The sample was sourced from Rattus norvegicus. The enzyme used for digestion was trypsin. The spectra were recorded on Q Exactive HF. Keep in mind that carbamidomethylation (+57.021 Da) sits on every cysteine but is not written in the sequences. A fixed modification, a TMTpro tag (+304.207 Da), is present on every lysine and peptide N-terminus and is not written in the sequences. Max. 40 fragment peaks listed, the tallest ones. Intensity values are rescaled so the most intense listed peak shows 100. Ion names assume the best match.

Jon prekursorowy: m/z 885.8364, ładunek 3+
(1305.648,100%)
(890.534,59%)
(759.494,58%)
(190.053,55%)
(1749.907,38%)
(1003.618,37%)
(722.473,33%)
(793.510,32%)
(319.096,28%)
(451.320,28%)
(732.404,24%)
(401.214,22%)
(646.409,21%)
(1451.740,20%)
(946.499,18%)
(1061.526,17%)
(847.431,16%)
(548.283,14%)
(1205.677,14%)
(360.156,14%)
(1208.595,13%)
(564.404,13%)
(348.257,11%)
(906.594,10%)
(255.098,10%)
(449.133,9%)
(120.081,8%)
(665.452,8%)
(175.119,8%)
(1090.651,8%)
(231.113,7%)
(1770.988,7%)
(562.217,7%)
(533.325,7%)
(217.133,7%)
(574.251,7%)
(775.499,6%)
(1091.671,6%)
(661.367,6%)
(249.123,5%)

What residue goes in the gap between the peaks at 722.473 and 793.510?
The spacing of 71.037 matches alanine (A), whose residue mass is 71.037.

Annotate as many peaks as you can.
451.320	y1 +K
564.404	y2 +L
665.452	y3 +T
722.473	y4 +G
793.510	y5 +A
906.594	y6 +I
1091.671	y8 +NA
533.325	b2 +DI
646.409	b3 +L
759.494	b4 +L
890.534	b5 +M
1003.618	b6 +L
1090.651	b7 +S
1205.677	b8 +D
1451.740	b10 +MD
1749.907	b13 +INA
775.499	y5-H2O
360.156	int(MDI)
449.133	int(SDMD)

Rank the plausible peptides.
DILLMLSDMDINAIAGTLK
Match confidence: very high

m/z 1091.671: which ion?
The ion y8 gives the peak at m/z 1091.671; it corresponds to the last 8 residues (NAIAGTLK), charge 1+.